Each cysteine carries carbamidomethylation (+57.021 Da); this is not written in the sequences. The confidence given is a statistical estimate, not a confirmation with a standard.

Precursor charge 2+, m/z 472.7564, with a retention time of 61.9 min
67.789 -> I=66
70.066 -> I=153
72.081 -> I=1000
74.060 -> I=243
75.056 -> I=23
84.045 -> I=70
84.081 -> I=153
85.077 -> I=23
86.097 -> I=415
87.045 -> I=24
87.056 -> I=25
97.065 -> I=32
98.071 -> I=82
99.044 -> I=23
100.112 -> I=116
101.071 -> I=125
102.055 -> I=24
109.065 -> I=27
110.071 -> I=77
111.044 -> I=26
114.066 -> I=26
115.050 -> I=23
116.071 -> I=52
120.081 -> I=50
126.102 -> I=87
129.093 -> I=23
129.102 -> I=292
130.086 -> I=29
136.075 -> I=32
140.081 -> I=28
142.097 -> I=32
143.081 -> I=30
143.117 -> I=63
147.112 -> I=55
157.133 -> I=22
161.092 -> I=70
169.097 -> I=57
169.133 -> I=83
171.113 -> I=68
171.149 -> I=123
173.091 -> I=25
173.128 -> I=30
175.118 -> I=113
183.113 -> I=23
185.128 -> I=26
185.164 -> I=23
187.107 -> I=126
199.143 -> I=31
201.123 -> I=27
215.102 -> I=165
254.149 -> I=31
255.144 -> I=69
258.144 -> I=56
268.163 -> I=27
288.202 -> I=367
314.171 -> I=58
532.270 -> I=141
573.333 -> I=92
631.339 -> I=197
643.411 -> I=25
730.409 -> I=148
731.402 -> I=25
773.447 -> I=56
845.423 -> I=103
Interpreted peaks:
- immonium V, 72.081
- immonium L/I, 86.097
- y2, 288.202
- y5, 631.339
- b2, 215.102
- y6, 730.409
- y4, 532.270
- a2, 187.107
- VV-CO internal, 171.149
- y1, 175.118
- immonium E-H2O, 84.045
- b3, 314.171
- VV internal, 199.143
- immonium E, 102.055
Possible peptides:
* VDVVEDIR [firm]
PTMs: none; Chemical formula: C40H69N11O15; Mass error: +0.8 ppm; Share of listed intensity explained: 50%; Backbone bonds with an ion: 5 of 7; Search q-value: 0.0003; Source protein: Deoxyhypusine synthase (CHLRE_01g018950v5, A0A2K3E612); Location: 210-217; Observed mass: 943.498 Da

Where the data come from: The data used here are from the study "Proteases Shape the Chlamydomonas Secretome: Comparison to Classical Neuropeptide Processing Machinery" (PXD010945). The biological source of the sample is Chlamydomonas reinhardtii. Sample conditions: material: soluble secretome of mating gametes; extract: SDS-PAGE gel slice, tryptic digest. Enzyme: trypsin. MS/MS acquired on Orbitrap Fusion.